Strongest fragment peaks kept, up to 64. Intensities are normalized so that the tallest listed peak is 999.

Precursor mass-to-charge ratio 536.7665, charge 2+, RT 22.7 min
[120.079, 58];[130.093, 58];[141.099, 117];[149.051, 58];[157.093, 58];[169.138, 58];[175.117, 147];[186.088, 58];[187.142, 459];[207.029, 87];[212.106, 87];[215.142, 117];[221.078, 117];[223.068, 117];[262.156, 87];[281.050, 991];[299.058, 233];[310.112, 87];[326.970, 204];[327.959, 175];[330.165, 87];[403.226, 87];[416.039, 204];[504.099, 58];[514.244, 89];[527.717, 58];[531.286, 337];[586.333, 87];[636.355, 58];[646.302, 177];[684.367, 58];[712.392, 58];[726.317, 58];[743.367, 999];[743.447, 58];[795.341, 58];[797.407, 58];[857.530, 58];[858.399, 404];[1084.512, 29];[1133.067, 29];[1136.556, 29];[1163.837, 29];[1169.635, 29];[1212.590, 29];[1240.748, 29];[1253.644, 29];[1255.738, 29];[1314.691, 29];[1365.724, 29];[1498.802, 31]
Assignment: TLDPDQLDR
Confidence: 0.98
Close rivals: none in contention
Molecular formula: C44H73N13O18; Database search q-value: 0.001; Precursor neutral mass: 1071.518 Da; Order not shown by the fragments: T1-L2, P4-D5, L7-D8
Fragment ions:
* 743.367 = y6
* 187.142 = a2
* 858.399 = y7
* 531.286 = y4
* 175.117 = y1
* 215.142 = b2
* 330.165 = b3
* 403.226 = y3

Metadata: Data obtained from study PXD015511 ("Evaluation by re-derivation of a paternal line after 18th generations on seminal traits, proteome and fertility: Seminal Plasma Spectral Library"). The material is from Oryctolagus cuniculus. The sample: strain: paternal line R; material: seminal plasma; extract: 1D SDS-PAGE gel slices, in-gel trypsin digest. The digesting enzyme was trypsin. MS/MS acquired on TripleTOF 5600.